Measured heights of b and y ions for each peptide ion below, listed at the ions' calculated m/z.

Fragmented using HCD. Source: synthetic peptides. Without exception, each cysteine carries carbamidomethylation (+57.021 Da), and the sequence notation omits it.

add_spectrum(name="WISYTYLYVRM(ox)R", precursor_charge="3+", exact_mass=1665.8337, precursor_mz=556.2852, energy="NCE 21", peakList=[(175.119, 0.21, "y1"), (300.171, 10.97, "b2"), (387.203, 0.96, "b3"), (427.239, 0.21, "y6^2"), (508.771, 1.61, "y7^2"), (559.295, 3.35, "y8^2"), (640.826, 6.84, "y9^2"), (684.342, 100.00, "y10^2"), (740.884, 13.49, "y11^2")])

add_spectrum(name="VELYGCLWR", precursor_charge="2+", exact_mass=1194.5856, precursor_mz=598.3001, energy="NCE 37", peakList=[(175.119, 20.67, "y1"), (229.118, 100.00, "b2"), (317.660, 0.71, "y4^2"), (342.202, 7.78, "b3"), (361.198, 10.13, "y2"), (427.703, 1.31, "y6^2"), (474.282, 8.01, "y3"), (505.266, 0.23, "b4"), (634.313, 10.16, "y4"), (691.334, 77.54, "y5"), (854.398, 73.49, "y6"), (967.482, 61.33, "y7"), (1096.524, 14.37, "y8")])

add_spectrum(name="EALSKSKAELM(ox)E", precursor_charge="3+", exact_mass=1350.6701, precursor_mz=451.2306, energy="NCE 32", peakList=[(148.060, 100.00, "y1"), (201.087, 36.65, "b2"), (295.096, 15.11, "y2"), (314.171, 8.19, "b3"), (372.716, 9.44, "b7^2"), (408.180, 2.06, "y3"), (408.235, 1.60, "b8^2"), (476.244, 2.65, "y8^2"), (519.760, 1.91, "y9^2"), (529.298, 12.89, "b5"), (576.302, 3.09, "y10^2"), (744.425, 49.34, "b7"), (815.462, 2.44, "b8"), (823.387, 5.03, "y7")])

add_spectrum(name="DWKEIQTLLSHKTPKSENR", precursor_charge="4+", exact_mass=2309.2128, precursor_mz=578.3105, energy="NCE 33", peakList=[(175.119, 90.04, "y1"), (244.133, 8.02, "y6^3"), (289.162, 22.14, "y2"), (302.114, 10.10, "b2"), (365.696, 19.01, "y6^2"), (400.701, 18.68, "b6^2"), (432.905, 8.99, "y11^3"), (451.224, 14.17, "b7^2"), (470.600, 11.45, "y12^3"), (504.283, 14.53, "y13^3"), (505.237, 28.25, "y4"), (548.797, 30.20, "y9^2"), (559.251, 16.09, "b4"), (592.313, 100.00, "y10^2"), (627.678, 14.79, "y16^3"), (648.855, 75.49, "y11^2"), (670.376, 50.93, "y17^3"), (672.335, 21.35, "b5"), (705.397, 62.26, "y12^2"), (730.384, 61.08, "y6"), (755.920, 50.88, "y13^2"), (800.394, 19.37, "b6"), (819.950, 14.36, "y14^2"), (831.432, 50.73, "y7"), (901.441, 15.87, "b7"), (959.527, 30.18, "y8")])

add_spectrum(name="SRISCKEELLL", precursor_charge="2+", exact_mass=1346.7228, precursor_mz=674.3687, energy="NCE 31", peakList=[(132.102, 15.72, "y1"), (245.186, 22.08, "y2"), (431.216, 36.11, "b7^2"), (444.257, 26.61, "b4"), (495.737, 100.00, "b8^2"), (552.279, 75.20, "b9^2"), (604.287, 56.84, "b5"), (608.821, 29.69, "b10^2")])

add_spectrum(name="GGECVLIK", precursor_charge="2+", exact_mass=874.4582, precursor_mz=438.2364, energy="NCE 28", peakList=[(115.050, 28.20, "b2"), (147.113, 100.00, "y1"), (244.093, 11.76, "b3"), (260.197, 41.26, "y2"), (316.694, 7.61, "y5^2"), (373.281, 30.18, "y3"), (404.123, 8.56, "b4"), (409.726, 7.51, "y7^2"), (472.349, 25.37, "y4"), (616.276, 16.89, "b6"), (632.380, 77.69, "y5"), (729.360, 7.20, "b7"), (761.423, 28.15, "y6")])

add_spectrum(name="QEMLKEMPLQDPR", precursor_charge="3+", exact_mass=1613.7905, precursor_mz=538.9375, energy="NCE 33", peakList=[(136.589, 0.13, "y2^2"), (175.119, 9.86, "y1"), (258.108, 2.88, "b2"), (272.172, 100.00, "y2"), (363.201, 2.24, "y6^2"), (387.199, 1.01, "y3"), (389.149, 0.71, "b3"), (428.721, 0.30, "y7^2"), (493.242, 0.36, "y8^2"), (515.257, 8.20, "y4"), (557.290, 0.94, "y9^2"), (613.832, 0.42, "y10^2"), (628.341, 4.92, "y5"), (630.328, 0.38, "b5"), (679.352, 0.77, "y11^2"), (725.394, 13.60, "y6"), (743.873, 0.35, "y12^2"), (759.371, 0.93, "b6"), (856.435, 2.01, "y7"), (890.411, 0.99, "b7"), (985.477, 1.82, "y8"), (1100.548, 0.34, "b9"), (1113.572, 0.50, "y9")])

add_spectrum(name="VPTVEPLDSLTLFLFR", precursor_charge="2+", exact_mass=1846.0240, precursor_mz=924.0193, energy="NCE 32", peakList=[(175.119, 6.95, "y1"), (197.128, 8.24, "b2"), (298.176, 23.38, "b3"), (322.187, 2.92, "y2"), (397.245, 6.73, "b4"), (435.271, 3.42, "y3"), (526.287, 17.03, "b5"), (582.340, 6.52, "y4"), (661.379, 8.14, "y11^2"), (695.424, 4.45, "y5"), (796.472, 8.54, "y6"), (874.485, 7.20, "y15^2"), (909.556, 2.13, "y7"), (996.588, 19.49, "y8"), (1111.615, 9.36, "y9"), (1224.699, 5.85, "y10"), (1321.751, 100.00, "y11"), (1450.794, 24.34, "y12"), (1549.862, 9.28, "y13"), (1650.910, 9.65, "y14")])

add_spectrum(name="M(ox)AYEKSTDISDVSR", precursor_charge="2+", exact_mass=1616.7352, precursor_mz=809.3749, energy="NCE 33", peakList=[(175.119, 11.60, "y1"), (219.080, 38.96, "b2"), (262.151, 7.17, "y2"), (361.219, 35.30, "y3"), (382.143, 40.62, "b3"), (476.246, 5.13, "y4"), (490.238, 1.47, "y9^2"), (511.186, 8.40, "b4"), (554.286, 19.73, "y10^2"), (563.278, 17.93, "y5"), (618.807, 4.35, "y11^2"), (639.281, 1.30, "b5"), (676.362, 40.09, "y6"), (700.339, 16.60, "y12^2"), (726.313, 3.47, "b6"), (735.857, 7.51, "y13^2"), (791.389, 18.01, "y7"), (892.437, 29.13, "y8"), (942.387, 4.24, "b8"), (979.469, 100.00, "y9"), (1107.564, 45.14, "y10"), (1236.607, 30.52, "y11"), (1257.530, 2.89, "b11"), (1399.670, 12.40, "y12"), (1470.707, 2.16, "y13")])

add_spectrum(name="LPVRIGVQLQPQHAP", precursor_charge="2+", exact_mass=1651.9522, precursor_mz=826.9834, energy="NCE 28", peakList=[(116.071, 1.43, "y1"), (187.108, 1.87, "y2"), (324.167, 7.99, "y3"), (452.225, 1.36, "y4"), (466.314, 1.46, "b4"), (549.278, 10.37, "y5"), (552.848, 4.21, "b10^2"), (665.404, 2.87, "b12^2"), (733.933, 43.87, "b13^2"), (735.488, 1.85, "b7"), (769.452, 100.00, "b14^2"), (770.441, 2.19, "y14^2"), (863.546, 2.93, "b8"), (976.630, 3.82, "b9"), (1104.689, 26.12, "b10"), (1329.800, 9.44, "b12")])

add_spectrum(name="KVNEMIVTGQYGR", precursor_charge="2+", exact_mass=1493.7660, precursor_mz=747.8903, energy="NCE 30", peakList=[(175.119, 35.07, "y1"), (228.171, 7.78, "b2"), (395.204, 8.91, "y3"), (471.256, 9.28, "b4"), (580.284, 32.07, "y5"), (602.297, 11.34, "b5"), (681.331, 67.80, "y6"), (715.381, 58.47, "b6"), (780.400, 91.56, "y7"), (814.449, 11.16, "b7"), (893.484, 65.29, "y8"), (1024.524, 61.54, "y9"), (1153.567, 29.52, "y10"), (1267.610, 100.00, "y11"), (1366.678, 44.61, "y12")])

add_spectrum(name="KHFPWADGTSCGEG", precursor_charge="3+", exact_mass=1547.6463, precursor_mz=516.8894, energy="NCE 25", peakList=[(205.082, 5.08, "y2"), (262.103, 5.58, "y3"), (266.161, 4.21, "b2"), (348.684, 1.88, "b5^2"), (384.203, 3.17, "b6^2"), (413.230, 10.05, "b3"), (441.716, 4.60, "b7^2"), (520.751, 18.95, "b9^2"), (564.267, 28.96, "b10^2"), (644.282, 42.63, "b11^2"), (672.793, 100.00, "b12^2"), (737.314, 20.65, "b13^2"), (882.426, 3.81, "b7"), (1040.495, 3.11, "b9")])

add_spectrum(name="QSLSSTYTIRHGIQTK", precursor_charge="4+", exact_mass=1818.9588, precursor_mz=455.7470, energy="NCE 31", peakList=[(147.113, 24.29, "y1"), (216.098, 5.64, "b2"), (248.160, 15.82, "y2"), (329.182, 2.24, "b3"), (351.877, 6.06, "y9^3"), (376.219, 6.52, "y3"), (406.231, 8.92, "y10^3"), (420.246, 5.66, "y7^2"), (439.914, 7.48, "y11^3"), (468.925, 3.18, "y12^3"), (476.788, 24.62, "y8^2"), (497.935, 11.66, "y13^3"), (503.246, 2.96, "b5"), (527.312, 100.00, "y9^2"), (546.325, 7.68, "y5"), (608.844, 62.60, "y10^2"), (659.367, 38.50, "y11^2"), (683.383, 9.61, "y6"), (702.883, 22.68, "y12^2"), (746.399, 28.69, "y13^2")])

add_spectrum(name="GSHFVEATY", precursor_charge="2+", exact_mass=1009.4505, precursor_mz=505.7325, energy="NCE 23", peakList=[(182.081, 100.00, "y1"), (282.120, 3.52, "b3"), (283.129, 49.22, "y2"), (354.166, 4.07, "y3"), (364.672, 2.89, "b7^2"), (415.196, 16.15, "b8^2"), (429.188, 7.97, "b4"), (528.257, 13.35, "b5"), (657.299, 21.30, "b6"), (728.336, 63.28, "b7"), (729.345, 14.10, "y6"), (829.384, 71.00, "b8")])